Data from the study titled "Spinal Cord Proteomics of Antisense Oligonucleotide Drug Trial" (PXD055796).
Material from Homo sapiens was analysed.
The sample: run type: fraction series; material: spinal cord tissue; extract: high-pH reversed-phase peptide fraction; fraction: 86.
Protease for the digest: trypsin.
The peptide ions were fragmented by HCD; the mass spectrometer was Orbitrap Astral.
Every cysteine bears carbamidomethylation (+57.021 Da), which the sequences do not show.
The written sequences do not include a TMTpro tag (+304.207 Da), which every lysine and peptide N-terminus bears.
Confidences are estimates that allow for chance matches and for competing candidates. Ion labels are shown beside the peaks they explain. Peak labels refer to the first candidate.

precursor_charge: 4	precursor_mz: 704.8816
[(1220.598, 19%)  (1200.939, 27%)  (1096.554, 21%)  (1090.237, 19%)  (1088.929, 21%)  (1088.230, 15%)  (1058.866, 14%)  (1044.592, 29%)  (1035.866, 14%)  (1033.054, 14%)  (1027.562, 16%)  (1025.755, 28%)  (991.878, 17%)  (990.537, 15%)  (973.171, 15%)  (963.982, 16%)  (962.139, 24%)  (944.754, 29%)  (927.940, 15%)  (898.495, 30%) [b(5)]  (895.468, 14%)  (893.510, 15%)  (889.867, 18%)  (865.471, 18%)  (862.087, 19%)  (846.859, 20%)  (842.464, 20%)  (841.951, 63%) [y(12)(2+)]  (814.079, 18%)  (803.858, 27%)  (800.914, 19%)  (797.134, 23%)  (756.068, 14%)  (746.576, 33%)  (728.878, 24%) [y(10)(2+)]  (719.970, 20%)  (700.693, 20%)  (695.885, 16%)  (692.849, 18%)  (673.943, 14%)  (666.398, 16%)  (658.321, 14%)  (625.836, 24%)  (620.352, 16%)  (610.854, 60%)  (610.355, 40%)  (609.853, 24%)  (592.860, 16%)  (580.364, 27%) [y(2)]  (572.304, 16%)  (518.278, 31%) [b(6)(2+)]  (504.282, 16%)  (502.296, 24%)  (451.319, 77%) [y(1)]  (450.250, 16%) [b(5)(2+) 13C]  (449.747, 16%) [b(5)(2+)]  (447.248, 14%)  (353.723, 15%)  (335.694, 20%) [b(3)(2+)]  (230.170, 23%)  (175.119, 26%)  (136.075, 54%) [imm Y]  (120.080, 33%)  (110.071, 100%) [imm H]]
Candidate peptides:
* LHDVEHVLIDVGTGYYVEK and a sodium ion in place of a proton (+21.982 Da), position not fixed by the fragments (0.40)
Precursor neutral mass: 2815.497 Da